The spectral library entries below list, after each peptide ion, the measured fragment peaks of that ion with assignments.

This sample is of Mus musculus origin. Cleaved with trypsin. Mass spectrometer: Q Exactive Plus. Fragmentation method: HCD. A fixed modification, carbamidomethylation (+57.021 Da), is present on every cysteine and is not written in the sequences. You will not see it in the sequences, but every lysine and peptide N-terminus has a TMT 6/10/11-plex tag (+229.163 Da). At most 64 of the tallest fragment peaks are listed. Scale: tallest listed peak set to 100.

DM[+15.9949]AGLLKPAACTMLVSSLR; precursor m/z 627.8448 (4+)
101.071	6	?
108.044	35	?
109.076	77	?
110.071	19	?
120.081	21	?
133.043	15	immonium C(cam)
136.075	6	?
141.102	12	?
157.125	5	?
158.092	5	y1-NH3
158.963	11	?
159.091	6	?
169.096	27	?
175.118	39	y1
187.143	6	?
193.012	6	?
201.101	57	?
227.080	16	?
230.169	100	tag ion
240.133	20	internal-PAA
248.180	53	?
254.043	6	?
271.069	6	?
271.175	6	y2-NH3
299.678	5	?
322.033	17	?
323.017	6	?
329.155	5	?
331.171	5	?
345.196	11	b1
375.233	11	y3
376.274	13	?
386.258	12	?
413.074	6	?
414.786	15	?
462.265	60	y4
471.348	11	?
472.301	19	?
492.232	5	b2
529.321	14	?
556.362	5	?
561.333	57	y5
565.848	6	?
570.361	34	?
588.861	5	?
594.363	23	?
602.360	79	b7++
610.081	11	?
612.098	20	?
614.354	15	?
620.288	10	b4
645.860	11	?
660.358	13	?
674.416	44	y6
686.402	17	b9++
717.377	6	?
722.425	5	?
733.370	18	b5
802.434	6	?
805.453	15	y7
852.958	6	?
904.477	5	?
906.505	6	y8
918.978	5	?
Reliability: very high, 99%

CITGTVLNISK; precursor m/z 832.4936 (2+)
158.964	2	?
173.150	8	?
175.119	4	?
175.156	4	?
176.159	5	?
186.153	5	?
188.160	9	?
226.119	6	?
228.134	5	internal-LN
229.166	2	?
230.170	100	tag ion
240.134	3	?
248.181	4	?
299.191	5	?
313.244	2	?
362.205	30	a1
376.276	29	y1
390.200	86	b1
412.276	4	?
422.233	3	?
463.307	47	y2
463.340	2	?
475.290	20	a2
503.285	27	b2
560.305	5	?
570.341	3	?
576.339	3	a3
576.392	15	y3
580.712	2	?
580.758	2	?
586.323	3	b3-H2O
604.332	18	b3
661.353	14	b4
673.410	3	y4-NH3
690.434	26	y4
698.405	5	?
718.368	6	?
734.405	9	a5
744.391	6	b5-H2O
762.400	30	b5
803.518	26	y5
810.481	8	?
815.470	2	?
823.488	9	parent-H2O++
823.984	13	parent-NH3++
843.458	9	b6-H2O
861.469	24	b6
902.588	9	y6
974.554	20	b7
1003.632	4	y7
1060.660	13	y8
1088.598	18	b8
1161.702	16	y9
1201.678	7	b9
1274.786	5	y10
1288.713	2	b10
1435.812	4	?
1488.834	2	?
1489.830	3	?
1491.849	4	?
1505.860	6	?
1506.855	15	?
1507.853	16	?
1508.860	17	?
Reliability: very high, 99%

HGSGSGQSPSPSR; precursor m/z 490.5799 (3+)
101.071	12	immonium Q
110.071	7	immonium H
133.982	8	?
145.060	16	internal-GS
156.948	6	?
157.097	26	internal-SP-CO
158.963	37	?
164.920	22	?
167.081	7	internal-SP-H2O
170.120	10	?
175.118	28	y1
176.159	8	?
184.118	12	b1++
185.091	30	internal-SP
186.087	9	internal-GQ
199.071	8	?
212.628	7	b2++
218.936	9	?
230.169	28	tag ion
233.141	18	?
245.180	9	?
247.138	17	b3-H2O++
256.144	16	b3++
260.846	7	?
272.147	21	y5++
275.650	13	b4-H2O++
284.654	24	b4++
299.170	7	?
305.168	10	?
310.160	10	?
314.172	13	?
319.165	36	b5-H2O++
328.170	23	b5++
339.232	8	a1
342.176	25	y3-NH3
347.676	12	b6-H2O++
354.928	7	?
356.189	10	?
356.680	11	b6++
359.202	46	y3
365.194	39	?
367.228	30	b1
376.831	20	?
394.842	16	?
420.710	11	b7++
424.248	12	b2
446.234	42	y4
454.807	8	?
456.218	6	?
472.816	7	?
511.281	19	b3
513.276	6	?
525.277	13	y5-H2O
543.287	100	y5
568.303	20	b4
627.339	13	a5
630.318	42	y6
637.323	12	b5-H2O
655.334	15	b5
694.343	7	b6-H2O
712.355	24	b6
729.379	7	?
741.347	6	y7-NH3
840.411	14	b7
Reliability: very high, 99%

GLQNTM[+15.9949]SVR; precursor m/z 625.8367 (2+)
110.071	2	?
116.071	1	?
158.092	4	y1-NH3
159.100	2	?
159.112	2	?
175.118	18	y1
187.107	1	?
188.159	2	?
199.155	1	?
230.169	10	tag ion
248.180	2	?
257.159	2	y2-NH3
259.196	2	a1
264.670	1	?
274.186	3	y2
287.191	6	b1
344.192	3	y3-NH3
361.218	2	y3
363.209	2	?
369.186	4	?
372.215	2	?
372.280	4	a2
400.274	6	b2
404.728	2	?
418.239	11	?
444.254	1	y4-CH4SO
500.338	3	a3
502.260	3	?
528.333	8	b3
545.303	1	y5-CH4SO
557.359	1	?
571.375	6	?
571.825	5	?
578.834	1	?
584.834	3	?
585.329	3	?
593.839	100	parent-CH4SO++
614.379	1	a4
616.835	1	parent-H2O++
618.326	3	?
642.375	6	b4
659.345	2	y6-CH4SO
659.403	2	?
715.427	4	a5
725.412	1	b5-H2O
743.421	4	b5
787.398	2	y7-CH4SO
826.457	3	b6-CH4SO
859.478	1	?
885.493	1	?
895.483	2	?
900.484	1	y8-CH4SO
913.492	4	b7-CH4SO
957.508	3	?
1011.518	1	?
1028.542	5	?
1029.544	10	?
1031.552	10	?
Reliability: very high, 99%

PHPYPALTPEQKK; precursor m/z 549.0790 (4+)
110.071	6	immonium H
136.075	8	immonium Y
141.102	21	internal-PA-CO
157.133	4	internal-AL-CO
161.028	3	?
169.097	40	internal-PA
175.156	3	?
185.128	2	internal-AL
197.078	5	?
212.080	13	?
215.138	4	internal-LT
218.646	8	?
227.102	3	internal-PE
230.169	39	tag ion
232.644	16	b2++
233.085	32	?
233.128	32	internal-PY-CO
242.592	3	?
248.180	3	?
261.122	6	internal-PY
281.170	8	b3++
282.180	13	internal-PAL
284.137	44	?
284.639	45	?
327.194	10	?
341.191	3	?
348.203	3	?
348.704	59	?
362.701	15	b4++
363.232	6	y5+++
365.217	6	?
367.269	4	y2++
376.274	12	y1
383.227	6	internal-PALT
397.732	5	?
411.228	3	b5++
431.298	12	y3++
436.285	33	a2
446.745	8	b6++
463.278	4	?
464.280	100	b2
484.636	3	?
495.819	9	y4++
534.343	5	?
543.844	8	?
544.346	90	y5++
561.333	5	b3
572.856	6	?
584.323	3	?
594.367	2	?
594.869	34	y6++
642.405	2	y7-H2O++
647.428	3	?
651.410	16	y7++
686.929	14	y8++
696.401	16	a4
724.396	21	b4
726.455	3	y9-H2O++
726.950	3	?
735.455	27	y9++
929.558	2	?
930.560	7	?
932.565	6	?
1087.682	12	y5
Reliability: very high, 99%

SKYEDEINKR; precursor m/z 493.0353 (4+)
110.071	33	?
112.087	8	immonium R-NH3
136.075	9	immonium Y
158.092	8	y1-NH3
173.149	6	?
175.118	41	y1
175.155	6	?
176.159	13	?
188.159	10	?
230.169	95	tag ion
266.691	8	y2++
320.176	6	?
320.677	8	?
334.207	10	?
337.731	7	b2++
352.675	9	?
353.174	12	?
367.173	8	?
376.274	13	?
380.254	36	y4++
403.208	6	?
405.264	6	?
416.801	9	?
419.265	11	b3++
444.240	13	?
444.774	90	y5++
446.243	6	?
460.959	7	?
466.962	10	?
469.786	7	?
483.784	17	b4++
488.784	7	parent-NH3++++
502.285	10	y6++
505.304	6	?
515.346	7	y2-NH3
530.281	9	?
532.290	6	b5-H2O++
540.795	7	?
541.297	100	b5++
580.658	15	?
591.822	15	?
595.276	7	?
598.661	8	?
599.002	18	?
604.336	26	?
604.671	73	?
605.819	42	b6++
614.334	8	?
629.345	10	?
629.389	9	y3-NH3
640.352	6	?
642.389	9	?
643.394	19	?
644.340	6	?
659.406	9	?
659.904	15	?
660.411	15	?
660.910	16	?
662.358	6	b7++
818.925	7	?
821.437	7	?
826.936	9	?
827.937	20	?
924.460	12	?
Reliability: very high, 99%